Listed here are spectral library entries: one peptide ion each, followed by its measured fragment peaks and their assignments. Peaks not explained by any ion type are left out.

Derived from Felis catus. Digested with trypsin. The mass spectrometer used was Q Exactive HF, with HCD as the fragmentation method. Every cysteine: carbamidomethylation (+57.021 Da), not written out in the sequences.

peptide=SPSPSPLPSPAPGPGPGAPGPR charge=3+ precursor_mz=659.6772
127.087 499 int(PG-CO)
155.081 903 int(PG)
157.098 375 a2
158.094 97 y1-NH3
167.082 309 b2-H2O
169.098 382 int(PA)
175.119 999 y1
183.149 165 int(PL-CO)
185.093 643 b2
211.144 122 int(PL)
212.104 139 int(GPG)
213.627 92 y4^2
226.119 338 int(APG)
254.115 108 b3-H2O
255.145 152 y2-NH3
272.124 147 b3
298.178 105 int(SPL)
309.157 351 int(PGPG)
326.183 730 y7^2
353.182 169 int(PSPA)
369.178 94 b4
380.192 82 int(PGPGA)
395.231 308 int(PSPL)
403.221 870 y9^2
409.218 371 y4-NH3
426.248 680 y4
431.731 93 y10^2
480.257 370 y11^2
497.286 111 y5
554.308 191 y6
648.337 135 b7-H2O
651.355 794 y7
666.346 337 b7
708.378 787 y8
805.426 500 y9
832.421 165 b9-H2O
862.451 580 y10
959.506 775 y11
1000.503 141 b11-H2O
Conf.: confident, 99%

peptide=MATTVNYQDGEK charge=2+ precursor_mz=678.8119
101.071 360 Q immonium
102.055 81 E immonium
104.053 763 M immonium
129.103 350 y1-H2O
130.087 256 y1-NH3
136.076 219 Y immonium
147.113 278 y1
175.091 999 a2
203.085 604 b2
286.122 156 b3-H2O
304.132 212 b3
315.163 61 y3-H2O
333.177 509 y3
387.168 194 b4-H2O
406.170 65 int(NYQ)
407.156 55 int(YQD)
448.201 434 y4
558.259 65 y5-H2O
559.237 172 y5-NH3
576.262 241 y5
739.329 458 y6
836.350 71 y7-NH3
853.367 610 y7
952.441 318 y8
1053.477 217 y9
1154.533 236 y10
Conf.: confident, 99%

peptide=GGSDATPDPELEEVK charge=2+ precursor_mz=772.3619
115.051 83 b2
129.103 586 y1-H2O
130.087 407 y1-NH3
147.113 611 y1
202.083 228 b3
246.184 157 y2
260.088 69 int(GSD)
299.101 343 b4-H2O
317.113 194 b4
340.187 165 int(PEL)
370.136 174 b5-H2O
375.225 66 y3
388.148 69 b5
469.230 90 int(PELE)
471.184 338 b6-H2O
504.267 193 y4
552.268 162 int(PDPEL)
598.271 218 int(PELEE)
617.352 174 y5
697.344 100 int(PELEEV)
843.447 999 y7
941.442 65 y8-NH3
1055.530 793 y9
1156.571 69 y10
Conf.: confident, 99%

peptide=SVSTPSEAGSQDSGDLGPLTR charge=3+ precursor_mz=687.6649
101.072 205 Q immonium
102.056 123 E immonium
112.087 48 R-NH3 immonium
158.093 52 y1-NH3
159.113 999 a2
175.119 464 y1
187.108 434 b2
198.087 36 int(AGS-H2O)
216.098 61 int(AGS)
240.098 50 int(EAG-H2O)
243.657 45 y4^2
256.130 127 b3-H2O
258.108 40 int(EAG)
259.141 50 y2-NH3
260.089 63 int(DSG)
272.170 52 y5^2
274.141 53 b3
276.166 45 y2
288.118 40 int(SEA)
296.126 154 int(PSE-H2O)
314.134 111 int(PSE)
357.178 122 b4-H2O
385.174 34 int(PSEA)
469.279 36 y4-NH3
486.305 281 y4
526.303 48 y5-NH3
543.326 652 y5
656.413 315 y6
771.439 65 y7
828.458 182 y8
915.484 185 y9
1030.504 179 y10
Conf.: confident, 99%

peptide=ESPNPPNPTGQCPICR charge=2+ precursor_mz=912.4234
157.097 26 int(SP-CO)
159.078 19 int(TG)
167.082 86 int(SP-H2O)
175.119 133 y1
184.109 81 int(PN-CO)
185.092 157 int(SP)
195.112 41 int(PP)
212.103 421 int(PN)
256.129 154 int(PTG)
296.124 26 b3-H2O
309.156 251 int(PNP)
314.137 27 b3
335.149 24 y2
411.155 25 b4-NH3
544.752 77 y9^2
545.284 114 y4
650.298 41 y11^2
690.307 28 y12-NH3^2
698.828 999 y12^2
705.318 40 y5
890.398 88 y7
991.453 30 b10
1088.498 402 y9
1202.527 72 y10
1299.594 265 y11
1396.649 199 y12
Conf.: confident, 99%

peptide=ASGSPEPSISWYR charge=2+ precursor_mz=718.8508
102.055 26 E immonium
117.066 22 int(SG-CO)
131.082 106 a2
136.076 73 Y immonium
141.066 61 b2-H2O
145.061 112 int(SG)
157.096 33 int(SP-CO)
158.092 21 y1-NH3
159.076 255 b2
159.092 96 W immonium
167.082 34 int(SP-H2O)
173.129 452 int(SI-CO)
175.119 342 y1
185.092 110 int(SP)
198.087 226 b3-H2O
199.108 342 int(PE-CO)
201.124 247 int(SI)
214.082 70 int(SGS-H2O)
216.098 35 b3
227.103 385 int(PE)
232.093 56 int(SGS)
275.135 24 a4
280.168 48 int(PSI-H2O)
285.120 89 b4-H2O
298.176 67 int(PSI)
303.132 97 b4
338.182 59 y2
454.734 194 y7^2
524.262 26 y3
529.225 24 b6
558.780 24 y9-H2O^2
567.782 30 y9^2
611.294 203 y4
724.375 62 y5
811.412 103 y6
890.452 23 y7-H2O
891.438 66 y7-NH3
908.463 999 y7
1037.511 75 y8
1134.561 479 y9
1278.621 59 y11
Conf.: confident, 99%